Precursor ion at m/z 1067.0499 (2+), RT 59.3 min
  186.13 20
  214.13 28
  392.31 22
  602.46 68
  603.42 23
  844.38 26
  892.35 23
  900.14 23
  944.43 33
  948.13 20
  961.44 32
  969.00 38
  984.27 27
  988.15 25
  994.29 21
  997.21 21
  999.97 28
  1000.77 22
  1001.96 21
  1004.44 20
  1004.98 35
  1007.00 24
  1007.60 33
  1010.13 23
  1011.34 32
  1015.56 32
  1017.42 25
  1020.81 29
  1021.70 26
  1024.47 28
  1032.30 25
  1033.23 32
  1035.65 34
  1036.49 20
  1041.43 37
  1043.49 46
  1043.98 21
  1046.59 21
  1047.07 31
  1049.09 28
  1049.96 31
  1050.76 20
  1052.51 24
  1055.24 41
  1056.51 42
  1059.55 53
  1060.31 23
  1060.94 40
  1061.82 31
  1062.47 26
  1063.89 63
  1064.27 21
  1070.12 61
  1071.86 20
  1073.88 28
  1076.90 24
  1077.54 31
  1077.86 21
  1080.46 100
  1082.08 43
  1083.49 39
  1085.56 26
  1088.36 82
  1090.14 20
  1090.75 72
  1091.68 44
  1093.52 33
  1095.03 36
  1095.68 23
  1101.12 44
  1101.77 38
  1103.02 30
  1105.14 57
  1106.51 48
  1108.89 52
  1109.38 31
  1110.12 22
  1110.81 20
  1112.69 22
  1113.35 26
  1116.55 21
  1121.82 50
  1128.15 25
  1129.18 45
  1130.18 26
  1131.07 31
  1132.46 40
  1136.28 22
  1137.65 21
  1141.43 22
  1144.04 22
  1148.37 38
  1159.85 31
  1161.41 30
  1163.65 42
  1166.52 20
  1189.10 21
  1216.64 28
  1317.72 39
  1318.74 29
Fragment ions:
392.31,y4
602.46,y6
844.38,y8
1159.85,y11
1216.64,y12
1317.72,y13
1010.13,y19++
214.13,b2
1085.56,b10-H2O
186.13,a2 or y2-H2O
603.42,y6 isotope
1318.74,y13 isotope
Putative peptide: NVVEFNLTGESVELPIMGGK - high
Modifications: none; Molecular formula: C94H153N23O31S; Calculated monoisotopic mass: 2132.0824 Da; Cleavages seen: 8 of 19; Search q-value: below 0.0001; Measured neutral mass: 2132.085 Da; Order taken from the database: V3-L7, E10-V12, E13-L14, P15-I16, M17-K20

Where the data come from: Sample from Nitrosopumilus maritimus SCM1. Sample details: strain: SCM1; material: whole cells; medium: trace metal clean medium with 1 mM ammonia. Protease used: trypsin. Recorded on Orbitrap Fusion. Fragment tolerance: 0.5 m/z.